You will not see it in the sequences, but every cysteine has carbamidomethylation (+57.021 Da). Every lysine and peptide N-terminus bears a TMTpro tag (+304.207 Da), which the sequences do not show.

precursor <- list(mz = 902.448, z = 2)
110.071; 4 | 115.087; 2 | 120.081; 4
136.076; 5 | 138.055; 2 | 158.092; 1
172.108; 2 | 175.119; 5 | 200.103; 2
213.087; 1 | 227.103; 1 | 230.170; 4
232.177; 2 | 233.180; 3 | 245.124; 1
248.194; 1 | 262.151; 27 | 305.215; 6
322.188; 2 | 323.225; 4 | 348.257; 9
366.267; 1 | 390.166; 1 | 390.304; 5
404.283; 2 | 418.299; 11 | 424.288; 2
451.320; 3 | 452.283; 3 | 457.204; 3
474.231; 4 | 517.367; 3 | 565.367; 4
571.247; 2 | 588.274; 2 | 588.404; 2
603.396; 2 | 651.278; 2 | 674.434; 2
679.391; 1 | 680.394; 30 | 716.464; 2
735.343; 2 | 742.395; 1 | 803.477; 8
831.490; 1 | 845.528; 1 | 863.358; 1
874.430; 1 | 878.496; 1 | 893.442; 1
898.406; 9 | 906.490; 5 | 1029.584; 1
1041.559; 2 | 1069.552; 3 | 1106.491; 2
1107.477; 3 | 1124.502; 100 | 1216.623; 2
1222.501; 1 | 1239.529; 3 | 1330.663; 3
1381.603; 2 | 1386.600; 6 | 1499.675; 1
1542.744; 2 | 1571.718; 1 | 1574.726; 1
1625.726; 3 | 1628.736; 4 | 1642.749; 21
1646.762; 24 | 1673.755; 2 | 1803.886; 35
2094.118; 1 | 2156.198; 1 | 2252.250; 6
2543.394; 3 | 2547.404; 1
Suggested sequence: LFDPEYFNPDSR
Conf.: 99%
PTMs: only the fixed ones | Formula: C77[13C]7H119N17[15N]2O25 | Calculated mass: 1802.8800 Da | Matched intensity: 67% | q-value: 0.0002 | Organism: Rattus norvegicus | Measured neutral mass: 1802.881 Da
Peak labels: F immonium 120.081; Y immonium 136.076; y1-NH3 158.092; y1 175.119; internal-DP 213.087; internal-PE 227.103; y2-NH3 245.124; y2 262.151; whole tag 305.215; internal-PEY 390.166; a1 390.304; b1 418.299; y4-NH3 457.204; y4 474.231; b2 565.367; y5-NH3 571.247; y5 588.274; internal-PEYFN 651.278; b3 680.394; y6 735.343; a5 878.496; prec-H2O++ 893.442; y7 898.406; b5 906.490; a6 1041.559; b6 1069.552; y9-H2O 1106.491; y9-NH3 1107.477; y9 1124.502; b7 1216.623; y10-NH3 1222.501; y10 1239.529; b8 1330.663; y11 1386.600; b10 1542.744; prec 1803.886

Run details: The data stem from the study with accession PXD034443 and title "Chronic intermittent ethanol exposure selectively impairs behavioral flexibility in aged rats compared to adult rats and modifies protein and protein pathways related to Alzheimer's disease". Organism(s): Rattus norvegicus. Experimental condition: material: hippocampus; time: aged (70 weeks old at start); tmt mix: ethanol gavage and water gavage rats; fraction: 4. Digestion of the proteins employed trypsin. The data come from Q Exactive HF.